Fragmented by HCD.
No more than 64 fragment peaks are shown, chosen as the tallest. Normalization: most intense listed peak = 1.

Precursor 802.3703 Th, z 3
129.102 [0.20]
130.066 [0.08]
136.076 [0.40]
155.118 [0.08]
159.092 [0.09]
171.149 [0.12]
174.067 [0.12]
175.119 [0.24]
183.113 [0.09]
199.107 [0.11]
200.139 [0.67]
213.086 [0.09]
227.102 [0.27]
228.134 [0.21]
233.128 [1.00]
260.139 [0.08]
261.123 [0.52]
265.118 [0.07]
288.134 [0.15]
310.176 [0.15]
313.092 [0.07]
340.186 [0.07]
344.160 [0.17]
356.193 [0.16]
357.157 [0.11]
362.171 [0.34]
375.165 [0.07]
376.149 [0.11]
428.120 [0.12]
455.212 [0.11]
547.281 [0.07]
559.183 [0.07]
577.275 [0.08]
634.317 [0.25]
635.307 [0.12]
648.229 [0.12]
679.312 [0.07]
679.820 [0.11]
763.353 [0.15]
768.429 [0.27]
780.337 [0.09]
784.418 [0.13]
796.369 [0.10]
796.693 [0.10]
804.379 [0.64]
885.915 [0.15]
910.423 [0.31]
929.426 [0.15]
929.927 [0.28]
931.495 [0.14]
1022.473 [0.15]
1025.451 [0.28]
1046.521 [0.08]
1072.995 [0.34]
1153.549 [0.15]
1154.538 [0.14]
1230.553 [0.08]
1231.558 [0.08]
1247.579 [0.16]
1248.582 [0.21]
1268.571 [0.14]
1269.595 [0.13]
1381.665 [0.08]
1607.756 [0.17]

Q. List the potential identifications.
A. PYTWSYPEIDKDFESSGLDR (prob. 99%)

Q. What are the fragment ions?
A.
233.128	a2
804.379	y14^2
261.123	b2
136.076	Imm-Y
362.171	b3
1072.995	y18^2
910.423	y8
929.927	b15^2
1025.451	y9
227.102	int PE
634.317	y6
175.119	y1
1607.756	y14
344.160	b3-H2O
288.134	int TW
763.353	y7
929.426	y16^2
885.915	y15^2
1022.473	y17^2
1153.549	y10
1154.538	y19^2
1268.571	y11
199.107	int PE-CO
455.212	int PEID
357.157	int TWS-H2O
796.369	prec-H2O^3
796.693	prec-NH3^3
780.337	b6-H2O
159.092	Imm-W
1381.665	y12
577.275	y10^2
260.139	int TW-CO
265.118	int YT
340.186	int PEI
547.281	y5
375.165	int TWS